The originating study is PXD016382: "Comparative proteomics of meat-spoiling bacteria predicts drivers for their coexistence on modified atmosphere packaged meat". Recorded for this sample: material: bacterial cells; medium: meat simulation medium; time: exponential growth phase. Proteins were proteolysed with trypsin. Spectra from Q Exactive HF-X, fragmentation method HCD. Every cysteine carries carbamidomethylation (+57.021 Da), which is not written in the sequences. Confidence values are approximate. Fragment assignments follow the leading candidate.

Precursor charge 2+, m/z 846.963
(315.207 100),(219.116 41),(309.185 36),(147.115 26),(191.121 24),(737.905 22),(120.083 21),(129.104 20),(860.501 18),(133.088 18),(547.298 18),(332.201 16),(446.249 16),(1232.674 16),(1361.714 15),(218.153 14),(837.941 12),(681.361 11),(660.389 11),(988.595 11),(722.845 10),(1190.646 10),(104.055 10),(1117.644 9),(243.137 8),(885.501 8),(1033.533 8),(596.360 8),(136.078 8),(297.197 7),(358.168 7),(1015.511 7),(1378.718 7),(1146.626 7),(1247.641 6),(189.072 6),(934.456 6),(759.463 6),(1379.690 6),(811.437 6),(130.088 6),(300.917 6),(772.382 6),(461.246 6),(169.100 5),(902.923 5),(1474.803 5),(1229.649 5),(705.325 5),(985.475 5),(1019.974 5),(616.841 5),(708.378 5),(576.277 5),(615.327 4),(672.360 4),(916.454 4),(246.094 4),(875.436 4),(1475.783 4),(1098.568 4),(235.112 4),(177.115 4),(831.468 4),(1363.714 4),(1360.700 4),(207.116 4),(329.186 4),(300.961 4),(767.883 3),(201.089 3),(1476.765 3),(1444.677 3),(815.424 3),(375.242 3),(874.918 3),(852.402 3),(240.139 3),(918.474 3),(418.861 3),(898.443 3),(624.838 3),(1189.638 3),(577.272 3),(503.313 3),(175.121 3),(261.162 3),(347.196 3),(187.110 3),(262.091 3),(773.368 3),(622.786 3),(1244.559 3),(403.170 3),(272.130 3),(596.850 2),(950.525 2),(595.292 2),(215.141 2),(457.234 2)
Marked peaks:
  147.115 y1
  218.153 y2
  315.207 y3
  446.249 y4
  547.298 y5
  660.389 y6
  860.501 y8
  988.595 y9
  1117.644 y10
  1232.674 y11
  616.841 y11 2+
  1361.714 y12
  681.361 y12 2+
  1474.803 y13
  737.905 y13 2+
  811.437 y14 2+
  219.116 b2
  332.201 b3
  461.246 b4
  576.277 b5
  705.325 b6
  934.456 b8
  1033.533 b9
  1146.626 b10
  1378.718 b12
  129.104 y1-H2O
  130.088 y1-NH3
  297.197 y3-H2O
  672.360 y12-H2O 2+
  916.454 b8-H2O
  1229.649 b11-H2O
  615.327 b11-H2O 2+
  1360.700 b12-H2O
  191.121 a2
  169.100 internal PA
  215.141 internal IT
  243.137 internal LE
  261.162 internal FL
  358.168 internal LED
  104.055 immonium M
  120.083 immonium F
Match: AFLEDEKTVITMPAK (prob. 0.99)
PTMs: none
Bond coverage: 14 of 14
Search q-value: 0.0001
From protein: Large ribosomal subunit protein bL9 (rplI, A0AAW9K4U2)
Position in protein: 70-84
Precursor neutral mass: 1691.911 Da
Residues the ladder does not order: none